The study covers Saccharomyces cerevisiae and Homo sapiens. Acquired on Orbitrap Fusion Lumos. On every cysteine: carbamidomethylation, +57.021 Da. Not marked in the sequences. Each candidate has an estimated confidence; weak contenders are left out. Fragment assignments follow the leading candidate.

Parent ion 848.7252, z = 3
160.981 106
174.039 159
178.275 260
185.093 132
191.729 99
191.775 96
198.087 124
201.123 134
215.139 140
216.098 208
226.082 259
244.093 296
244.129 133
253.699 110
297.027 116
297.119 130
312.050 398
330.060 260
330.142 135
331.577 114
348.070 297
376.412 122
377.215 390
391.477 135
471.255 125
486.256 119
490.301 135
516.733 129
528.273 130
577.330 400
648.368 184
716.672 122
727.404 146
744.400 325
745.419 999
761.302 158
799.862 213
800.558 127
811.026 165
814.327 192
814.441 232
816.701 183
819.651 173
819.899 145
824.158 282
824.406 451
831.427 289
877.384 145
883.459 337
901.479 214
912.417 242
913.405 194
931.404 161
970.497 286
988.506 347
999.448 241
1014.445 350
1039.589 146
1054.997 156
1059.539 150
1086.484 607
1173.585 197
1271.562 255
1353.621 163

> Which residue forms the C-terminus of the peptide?
Arginine, symbol R.

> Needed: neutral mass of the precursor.
Take the m/z, subtract 1.00728, multiply what remains by 3, and you get 2543.154 Da.

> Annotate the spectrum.
745.419 y7 | 1086.484 y10 | 577.330 y5 | 377.215 y3 | 1014.445 b10-H2O | 988.506 y10-H3PO4 | 244.093 b2 | 226.082 b2-H2O | 1271.562 y12 | 912.417 y8 | 999.448 y9 | 814.441 y8-H3PO4 | 901.479 y9-H3PO4 | 216.098 a2 | 1173.585 y12-H3PO4 | 913.405 b9-H2O | 814.327 b8-H2O | 648.368 y6 | 931.404 b9 | 761.302 b7 | 1059.539 y11-H3PO4 | 727.404 y7-H2O | 215.139 int TL | 330.142 int SQN | 490.301 y4 | 201.123 int VT

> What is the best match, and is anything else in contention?
NESQNSTAVTLQNASSS[+79.9663]PASITTR, 0.98

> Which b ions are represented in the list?
b2, b7 and b9.